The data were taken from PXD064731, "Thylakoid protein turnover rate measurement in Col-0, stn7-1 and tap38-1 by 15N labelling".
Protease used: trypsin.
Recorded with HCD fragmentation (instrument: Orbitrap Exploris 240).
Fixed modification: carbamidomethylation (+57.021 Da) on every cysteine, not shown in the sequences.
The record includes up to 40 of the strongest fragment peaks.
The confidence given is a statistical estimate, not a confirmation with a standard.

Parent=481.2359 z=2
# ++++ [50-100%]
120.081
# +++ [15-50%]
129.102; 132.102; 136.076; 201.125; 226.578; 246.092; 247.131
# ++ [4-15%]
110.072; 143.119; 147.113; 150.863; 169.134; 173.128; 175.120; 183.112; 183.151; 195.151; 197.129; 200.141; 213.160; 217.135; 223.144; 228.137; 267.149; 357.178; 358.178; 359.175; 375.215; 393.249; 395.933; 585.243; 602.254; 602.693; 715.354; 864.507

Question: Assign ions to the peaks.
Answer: y1 at 132.102, b2 at 246.092, y2 at 247.131, b3 at 359.175, b6 at 715.354, int(NLE) at 357.178, b5 at 602.254, b5-NH3 at 585.243

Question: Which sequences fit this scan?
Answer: MNLENLDI
Confidence: very strong

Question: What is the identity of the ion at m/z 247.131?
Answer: m/z 247.131 is assigned as y2, that is, the last 2 residues (DI), charge 1+.